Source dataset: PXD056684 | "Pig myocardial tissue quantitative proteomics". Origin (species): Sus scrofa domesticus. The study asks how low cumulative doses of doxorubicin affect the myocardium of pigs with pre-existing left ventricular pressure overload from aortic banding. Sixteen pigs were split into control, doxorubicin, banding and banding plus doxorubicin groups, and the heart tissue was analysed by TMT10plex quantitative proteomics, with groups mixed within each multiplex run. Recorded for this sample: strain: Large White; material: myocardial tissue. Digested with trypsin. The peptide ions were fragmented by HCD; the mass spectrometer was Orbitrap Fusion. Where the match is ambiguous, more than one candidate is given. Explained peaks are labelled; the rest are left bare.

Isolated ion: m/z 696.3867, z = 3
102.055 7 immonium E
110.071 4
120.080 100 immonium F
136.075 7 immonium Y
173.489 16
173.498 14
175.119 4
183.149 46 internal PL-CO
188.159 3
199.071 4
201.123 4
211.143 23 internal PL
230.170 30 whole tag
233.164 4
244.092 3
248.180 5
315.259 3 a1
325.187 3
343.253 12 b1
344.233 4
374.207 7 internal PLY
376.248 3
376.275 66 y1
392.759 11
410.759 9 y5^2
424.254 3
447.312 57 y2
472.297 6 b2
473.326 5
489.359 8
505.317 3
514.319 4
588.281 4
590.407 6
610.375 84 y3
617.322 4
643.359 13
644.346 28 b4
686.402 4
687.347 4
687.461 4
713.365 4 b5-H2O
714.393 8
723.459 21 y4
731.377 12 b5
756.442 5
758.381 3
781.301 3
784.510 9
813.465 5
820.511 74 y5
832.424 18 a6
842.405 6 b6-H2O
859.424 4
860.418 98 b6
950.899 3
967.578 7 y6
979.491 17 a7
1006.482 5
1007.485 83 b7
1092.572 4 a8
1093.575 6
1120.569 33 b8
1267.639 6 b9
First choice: (tmt)-LEGDSEFLFPLYAK(tmt), probability 0.99
Calculated monoisotopic mass: 2086.1392 Da
Error: -0.5 ppm
Explained intensity: 81%
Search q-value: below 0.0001
Neutral mass: 2086.138 Da
Order not fixed by the main ion series: G3-D4